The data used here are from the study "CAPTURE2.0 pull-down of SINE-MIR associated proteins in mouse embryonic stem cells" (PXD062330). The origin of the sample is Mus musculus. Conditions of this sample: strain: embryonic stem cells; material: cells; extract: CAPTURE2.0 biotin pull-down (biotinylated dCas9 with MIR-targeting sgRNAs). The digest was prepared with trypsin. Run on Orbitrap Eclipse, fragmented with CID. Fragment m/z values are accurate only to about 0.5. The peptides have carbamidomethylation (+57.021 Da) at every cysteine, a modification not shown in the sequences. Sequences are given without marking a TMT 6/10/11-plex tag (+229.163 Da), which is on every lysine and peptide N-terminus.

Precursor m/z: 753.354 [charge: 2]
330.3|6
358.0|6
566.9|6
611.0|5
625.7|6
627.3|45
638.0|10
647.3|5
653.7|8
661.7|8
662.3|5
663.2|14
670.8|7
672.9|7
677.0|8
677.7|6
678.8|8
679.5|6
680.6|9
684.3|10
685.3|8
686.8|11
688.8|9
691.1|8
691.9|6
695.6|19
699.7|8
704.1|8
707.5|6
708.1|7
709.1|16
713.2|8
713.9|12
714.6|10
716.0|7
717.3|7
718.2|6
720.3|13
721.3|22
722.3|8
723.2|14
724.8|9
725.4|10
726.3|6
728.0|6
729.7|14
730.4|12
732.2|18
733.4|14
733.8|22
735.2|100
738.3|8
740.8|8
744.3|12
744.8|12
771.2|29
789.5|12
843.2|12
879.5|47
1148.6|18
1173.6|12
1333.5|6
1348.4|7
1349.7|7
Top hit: QGPDSESGGEASR
Match probability: 90%
Lower-ranked matches: none close
Mods: only the fixed ones
Formula: C56[13C]4H97N18[15N]O26
Calculated mass: 1504.6957 Da
Explained intensity: 22%
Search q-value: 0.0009
Protein: Transcription intermediary factor 1-alpha (Trim24, Q64127)
Position in protein: 33-45
Neutral mass: 1504.693 Da
Stretches of unproven order: G2-D4, S7-E10, A11-R13
Peak annotations: 663.2 is y(7), 879.5 is y(9), 1148.6 is y(12), 627.3 is b(4), 714.6 is b(5), 843.2 is b(6), 1173.6 is b(10), 330.3 is a(1), 744.3 is prec-H2O^2+